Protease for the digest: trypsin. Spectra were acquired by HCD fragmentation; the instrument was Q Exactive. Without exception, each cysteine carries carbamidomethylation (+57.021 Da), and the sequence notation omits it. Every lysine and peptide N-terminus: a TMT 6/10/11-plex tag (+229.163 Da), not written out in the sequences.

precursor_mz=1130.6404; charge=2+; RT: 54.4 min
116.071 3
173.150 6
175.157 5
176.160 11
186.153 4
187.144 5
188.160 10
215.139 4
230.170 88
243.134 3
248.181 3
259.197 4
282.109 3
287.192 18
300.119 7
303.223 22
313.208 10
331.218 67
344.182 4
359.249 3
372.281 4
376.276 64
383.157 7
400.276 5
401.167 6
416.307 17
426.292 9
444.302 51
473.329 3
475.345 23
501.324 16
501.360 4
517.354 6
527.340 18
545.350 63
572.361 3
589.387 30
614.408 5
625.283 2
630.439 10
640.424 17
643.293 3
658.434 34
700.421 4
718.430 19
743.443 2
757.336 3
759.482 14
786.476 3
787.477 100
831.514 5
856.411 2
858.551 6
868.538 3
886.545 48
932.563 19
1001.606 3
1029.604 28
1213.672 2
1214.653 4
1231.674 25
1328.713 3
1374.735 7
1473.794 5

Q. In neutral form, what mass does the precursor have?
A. First m/z − 1.00728, then × 2: 2259.266 Da.

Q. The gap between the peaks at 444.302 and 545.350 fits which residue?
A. Observed 101.048, residue mass 101.048, matched to threonine (T).

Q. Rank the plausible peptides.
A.
1. TITLEVE[Methyl]PSDTIENVK, strong, 90%

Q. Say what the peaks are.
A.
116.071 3 unknown
173.150 6 unknown
175.157 5 unknown
176.160 11 unknown
186.153 4 unknown
187.144 5 IT-CO internal
188.160 10 unknown
215.139 4 IT internal
230.170 88 intact tag
243.134 3 LE internal
248.181 3 unknown
259.197 4 unknown
282.109 3 PSD-H2O internal
287.192 18 unknown
300.119 7 PSD internal
303.223 22 a1
313.208 10 unknown
331.218 67 b1
344.182 4 TLE internal
359.249 3 y1-NH3
372.281 4 unknown
376.276 64 y1
383.157 7 unknown
400.276 5 unknown
401.167 6 PSDT internal
416.307 17 a2
426.292 9 b2-H2O
444.302 51 b2
473.329 3 unknown
475.345 23 y2
501.324 16 unknown
501.360 4 unknown
517.354 6 a3
527.340 18 b3-H2O
545.350 63 b3
572.361 3 y3-NH3
589.387 30 y3
614.408 5 unknown
625.283 2 unknown
630.439 10 a4
640.424 17 b4-H2O
643.293 3 PSDTIE internal
658.434 34 b4
700.421 4 y4-H2O
718.430 19 y4
743.443 2 unknown
757.336 3 unknown
759.482 14 a5
786.476 3 unknown
787.477 100 b5
831.514 5 y5
856.411 2 unknown
858.551 6 a6
868.538 3 b6-H2O
886.545 48 b6
932.563 19 y6
1001.606 3 a7
1029.604 28 b7
1213.672 2 unknown
1214.653 4 y9-NH3
1231.674 25 y9
1328.713 3 b10
1374.735 7 y10
1473.794 5 y11

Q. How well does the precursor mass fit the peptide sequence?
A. Calculated m/z 1130.6380 implies an error of +2.1 ppm.